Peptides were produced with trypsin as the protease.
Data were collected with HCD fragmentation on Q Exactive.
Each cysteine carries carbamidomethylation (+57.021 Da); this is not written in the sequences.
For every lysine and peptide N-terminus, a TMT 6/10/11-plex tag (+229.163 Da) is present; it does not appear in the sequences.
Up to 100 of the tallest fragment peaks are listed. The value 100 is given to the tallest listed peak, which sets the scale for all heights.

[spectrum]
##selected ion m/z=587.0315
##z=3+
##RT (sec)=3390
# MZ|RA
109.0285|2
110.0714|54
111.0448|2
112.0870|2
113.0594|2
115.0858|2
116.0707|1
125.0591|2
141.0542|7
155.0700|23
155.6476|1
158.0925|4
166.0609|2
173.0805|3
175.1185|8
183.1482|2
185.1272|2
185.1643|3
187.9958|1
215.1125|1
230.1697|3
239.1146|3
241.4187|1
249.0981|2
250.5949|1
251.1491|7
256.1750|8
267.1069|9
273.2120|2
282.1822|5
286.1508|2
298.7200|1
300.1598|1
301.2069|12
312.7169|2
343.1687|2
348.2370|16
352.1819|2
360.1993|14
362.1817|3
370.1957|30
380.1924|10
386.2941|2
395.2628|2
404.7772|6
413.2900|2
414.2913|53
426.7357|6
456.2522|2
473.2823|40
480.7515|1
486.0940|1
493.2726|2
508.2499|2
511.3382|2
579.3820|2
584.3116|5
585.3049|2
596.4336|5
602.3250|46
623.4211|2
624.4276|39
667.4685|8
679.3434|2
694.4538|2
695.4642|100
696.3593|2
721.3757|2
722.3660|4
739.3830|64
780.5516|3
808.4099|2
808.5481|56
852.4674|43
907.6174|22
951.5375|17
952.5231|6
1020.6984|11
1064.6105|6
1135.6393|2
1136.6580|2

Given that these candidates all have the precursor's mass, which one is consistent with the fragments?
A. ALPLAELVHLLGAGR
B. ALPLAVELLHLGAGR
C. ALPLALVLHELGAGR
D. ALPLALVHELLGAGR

C, peptide ALPLALVLHELGAGR.

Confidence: very high, 99%
What each peak is:
m/z 110.0714: immonium H
m/z 112.0870: immonium R-NH3
m/z 158.0925: y1-NH3+
m/z 175.1185: y1+
m/z 185.1272: LA internal
m/z 215.1125: y2-NH3+
m/z 230.1697: intact tag
m/z 239.1146: HE-CO internal
m/z 249.0981: HE-H2O internal
m/z 251.1491: LH internal
m/z 267.1069: HE internal
m/z 273.2120: a1+
m/z 282.1822: PLA internal
m/z 286.1508: y3-NH3+
m/z 301.2069: b1+
m/z 343.1687: y4-NH3+
m/z 360.1993: y4+
m/z 362.1817: LHE-H2O internal
m/z 370.1957: y7++
m/z 380.1924: LHE internal
m/z 386.2941: a2+
m/z 395.2628: LPLA internal
m/z 414.2913: b2+
m/z 426.7357: y8++
m/z 456.2522: y5-NH3+
m/z 473.2823: y5+
m/z 493.2726: LHEL internal
m/z 511.3382: b3+
m/z 579.3820: b9++
m/z 584.3116: y6-H2O+
m/z 596.4336: a4+
m/z 602.3250: y6+
m/z 624.4276: b4+
m/z 667.4685: a5+
m/z 695.4642: b5+
m/z 721.3757: y7-H2O+
m/z 739.3830: y7+
m/z 780.5516: a6+
m/z 808.5481: b6+
m/z 852.4674: y8+
m/z 907.6174: b7+
m/z 951.5375: y9+
m/z 1020.6984: b8+
m/z 1064.6105: y10+